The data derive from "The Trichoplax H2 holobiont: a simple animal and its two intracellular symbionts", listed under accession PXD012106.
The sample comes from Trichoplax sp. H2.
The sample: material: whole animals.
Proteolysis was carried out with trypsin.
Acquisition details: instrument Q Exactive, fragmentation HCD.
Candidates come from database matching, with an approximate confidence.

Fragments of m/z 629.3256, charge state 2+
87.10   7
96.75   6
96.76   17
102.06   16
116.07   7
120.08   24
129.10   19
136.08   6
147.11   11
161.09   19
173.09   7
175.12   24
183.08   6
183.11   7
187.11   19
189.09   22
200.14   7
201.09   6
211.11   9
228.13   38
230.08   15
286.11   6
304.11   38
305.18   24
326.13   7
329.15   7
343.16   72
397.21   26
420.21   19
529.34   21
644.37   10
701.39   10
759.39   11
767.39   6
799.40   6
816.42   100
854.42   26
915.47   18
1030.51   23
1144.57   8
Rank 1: INDVGDDLLQR (firm, 99%)
Mods: none
Molecular formula: C52H88N16O20
Cleavages seen: 8 of 10
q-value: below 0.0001
Protein match: Uncharacterized protein (TRIADDRAFT_36897, B3RJ78)
Residues the ladder does not order: L8-Q10
Fragment annotation: [(175.12, "y1"), (200.14, "a2"), (211.11, "b2-NH3"), (228.13, "b2"), (230.08, "int ND"), (326.13, "b3-NH3"), (329.15, "int NDV"), (343.16, "b3"), (529.34, "y4"), (644.37, "y5"), (759.39, "y6"), (799.40, "y7-NH3"), (816.42, "y7"), (915.47, "y8"), (1030.51, "y9"), (1144.57, "y10")]